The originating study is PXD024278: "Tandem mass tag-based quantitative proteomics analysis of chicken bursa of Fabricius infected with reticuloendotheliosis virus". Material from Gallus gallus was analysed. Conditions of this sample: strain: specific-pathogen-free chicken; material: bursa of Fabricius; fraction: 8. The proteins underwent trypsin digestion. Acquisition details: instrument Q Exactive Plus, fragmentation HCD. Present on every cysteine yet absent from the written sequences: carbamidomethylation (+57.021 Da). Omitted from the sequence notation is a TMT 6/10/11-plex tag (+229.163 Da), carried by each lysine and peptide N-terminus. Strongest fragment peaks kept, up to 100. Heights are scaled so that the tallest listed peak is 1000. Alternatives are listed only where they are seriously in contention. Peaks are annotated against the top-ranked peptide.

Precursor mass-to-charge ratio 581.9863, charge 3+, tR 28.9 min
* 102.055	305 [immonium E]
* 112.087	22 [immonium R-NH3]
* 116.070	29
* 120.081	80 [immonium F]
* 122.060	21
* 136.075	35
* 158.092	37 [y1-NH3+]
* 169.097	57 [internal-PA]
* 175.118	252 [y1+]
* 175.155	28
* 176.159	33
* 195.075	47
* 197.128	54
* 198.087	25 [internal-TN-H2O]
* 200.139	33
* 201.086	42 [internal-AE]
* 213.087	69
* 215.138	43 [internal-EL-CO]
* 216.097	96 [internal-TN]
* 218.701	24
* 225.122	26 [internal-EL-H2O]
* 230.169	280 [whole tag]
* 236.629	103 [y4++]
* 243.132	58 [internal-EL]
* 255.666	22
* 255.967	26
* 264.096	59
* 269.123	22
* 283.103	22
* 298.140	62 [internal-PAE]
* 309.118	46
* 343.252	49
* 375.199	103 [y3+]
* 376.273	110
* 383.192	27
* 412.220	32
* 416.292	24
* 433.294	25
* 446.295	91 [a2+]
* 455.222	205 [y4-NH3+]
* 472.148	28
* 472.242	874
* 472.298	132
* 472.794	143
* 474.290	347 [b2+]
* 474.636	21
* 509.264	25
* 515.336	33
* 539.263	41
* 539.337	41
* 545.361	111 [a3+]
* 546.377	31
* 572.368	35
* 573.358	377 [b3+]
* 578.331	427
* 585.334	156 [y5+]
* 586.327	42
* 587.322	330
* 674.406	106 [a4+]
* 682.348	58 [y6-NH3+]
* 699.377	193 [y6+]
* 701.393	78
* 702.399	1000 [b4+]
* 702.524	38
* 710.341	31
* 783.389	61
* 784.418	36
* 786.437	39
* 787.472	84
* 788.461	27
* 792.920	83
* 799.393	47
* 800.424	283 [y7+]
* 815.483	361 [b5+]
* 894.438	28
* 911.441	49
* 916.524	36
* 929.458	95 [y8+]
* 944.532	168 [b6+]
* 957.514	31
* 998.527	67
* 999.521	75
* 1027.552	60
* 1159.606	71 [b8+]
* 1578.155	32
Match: PFVELETNLPAER - 99%
Mods: only the fixed ones | Formula: C76[13C]4H127N18[15N]O24 | Calculated monoisotopic mass: 1742.9406 Da | Share of listed intensity explained: 57% | Bonds covered: 10 of 12 | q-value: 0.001 | Precursor neutral mass: 1742.937 Da | Order taken from the database: P1-F2, A11-E12